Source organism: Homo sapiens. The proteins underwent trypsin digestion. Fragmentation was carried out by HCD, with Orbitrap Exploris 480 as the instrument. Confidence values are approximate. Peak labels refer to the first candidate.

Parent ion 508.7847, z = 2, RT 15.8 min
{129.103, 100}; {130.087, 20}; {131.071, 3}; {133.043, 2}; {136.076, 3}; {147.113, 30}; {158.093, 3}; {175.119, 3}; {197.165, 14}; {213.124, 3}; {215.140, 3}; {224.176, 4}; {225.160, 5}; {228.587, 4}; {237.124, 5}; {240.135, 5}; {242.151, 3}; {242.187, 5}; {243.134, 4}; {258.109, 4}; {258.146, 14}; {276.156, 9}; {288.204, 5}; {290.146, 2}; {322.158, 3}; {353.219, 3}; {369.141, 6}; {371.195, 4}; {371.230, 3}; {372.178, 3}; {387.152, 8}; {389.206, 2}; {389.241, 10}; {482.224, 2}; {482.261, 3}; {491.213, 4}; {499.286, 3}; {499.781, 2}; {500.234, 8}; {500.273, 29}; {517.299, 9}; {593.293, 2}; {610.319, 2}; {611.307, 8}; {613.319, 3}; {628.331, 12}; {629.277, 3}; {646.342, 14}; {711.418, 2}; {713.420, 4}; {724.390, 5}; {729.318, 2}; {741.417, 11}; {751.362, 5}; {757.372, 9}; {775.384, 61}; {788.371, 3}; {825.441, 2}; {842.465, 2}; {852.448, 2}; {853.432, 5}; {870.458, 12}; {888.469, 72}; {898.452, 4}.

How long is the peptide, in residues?
It has 8 residues.

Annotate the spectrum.
129.103 (y1-H2O), 888.469 (y7), 775.384 (y6), 147.113 (y1), 500.273 (b4), 130.087 (y1-NH3), 646.342 (y5), 258.146 (y2-H2O), 628.331 (b5), 870.458 (b7), 741.417 (b6), 389.241 (y3), 757.372 (y6-H2O), 276.156 (y2), 517.299 (y4), 500.234 (internal-LEEQ), 611.307 (b5-NH3), 387.152 (internal-EEQ), 369.141 (internal-EEQ-H2O), 225.160 (b2-NH3), 853.432 (b7-NH3), 724.390 (b6-NH3), 242.187 (b2), 243.134 (internal-LE), 224.176 (b2-H2O), 713.420 (a6), 371.195 (internal-EQL), 258.109 (internal-EQ), 371.230 (b3), 372.178 (internal-LEE), 353.219 (b3-H2O), 499.286 (y4-H2O), 215.140 (internal-LE-CO), 482.261 (b4-H2O), 242.151 (internal-QL), 499.781 (p-H2O^2+), 852.448 (b7-H2O), 842.465 (a7), 610.319 (b5-H2O)

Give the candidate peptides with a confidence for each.
KLEEQLEK - 99%

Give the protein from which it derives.
Citron Rho-interacting kinase (CIT, O14578), residues 832 to 839.